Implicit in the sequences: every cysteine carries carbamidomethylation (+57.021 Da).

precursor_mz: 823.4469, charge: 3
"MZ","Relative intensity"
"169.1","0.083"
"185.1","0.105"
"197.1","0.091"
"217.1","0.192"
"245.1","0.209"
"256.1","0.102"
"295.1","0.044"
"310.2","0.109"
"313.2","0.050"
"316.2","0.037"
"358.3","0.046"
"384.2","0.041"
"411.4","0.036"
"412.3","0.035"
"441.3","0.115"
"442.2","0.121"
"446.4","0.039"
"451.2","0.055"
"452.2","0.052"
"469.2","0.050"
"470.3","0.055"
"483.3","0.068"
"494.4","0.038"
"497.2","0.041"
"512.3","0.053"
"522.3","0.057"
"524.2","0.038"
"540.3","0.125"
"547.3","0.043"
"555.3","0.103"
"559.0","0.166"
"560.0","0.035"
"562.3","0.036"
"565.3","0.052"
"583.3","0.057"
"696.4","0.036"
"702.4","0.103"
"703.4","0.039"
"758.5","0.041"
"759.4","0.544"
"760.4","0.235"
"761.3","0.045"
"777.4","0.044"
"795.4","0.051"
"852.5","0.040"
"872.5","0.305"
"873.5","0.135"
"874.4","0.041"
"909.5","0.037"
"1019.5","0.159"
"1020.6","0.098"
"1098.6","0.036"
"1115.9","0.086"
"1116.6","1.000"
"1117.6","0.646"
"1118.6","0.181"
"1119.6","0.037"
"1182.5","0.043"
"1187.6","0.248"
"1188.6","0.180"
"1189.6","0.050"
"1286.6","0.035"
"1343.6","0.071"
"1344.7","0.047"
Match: ATTPVIMVGPGTGVAPFIGFIQER[Label:13C(6)15N(4)]
Reliability: 98%
Mods: a heavy SILAC label on R24
Elemental formula: C107[13C]6H180N24[15N]4O31S
Calculated mass: 2467.3173 Da
Bond coverage: 13 of 23
Observed mass: 2467.319 Da
Stretches of unproven order: A1-V5, M7-T12, Q22-E23
Assigned peaks: 185.1 y1, 256.1 b3-H2O, 442.2 y3, 470.3 b5, 555.3 y4, 559.0 y9 2+, 565.3 b6-H2O, 583.3 b6, 696.4 b7-H2O, 702.4 y5, 703.4 y5 iso1, 759.4 y6, 760.4 y6 iso1, 795.4 b8-H2O, 852.5 b9-H2O, 872.5 y7, 873.5 y7 iso1, 1019.5 y8, 1020.6 y8 iso1, 1116.6 y9, 1117.6 y9 iso1, 1182.5 b13, 1187.6 y10, 1188.6 y10 iso1, 1286.6 y11, 1343.6 y12, 1344.7 y12 iso1

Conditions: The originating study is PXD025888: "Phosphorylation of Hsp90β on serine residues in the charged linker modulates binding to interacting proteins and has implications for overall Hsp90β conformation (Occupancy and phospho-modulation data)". The sample was prepared from Homo sapiens. The instrument in this experiment was Orbitrap Fusion. MS2 resolution: low (0.5 m/z tolerance).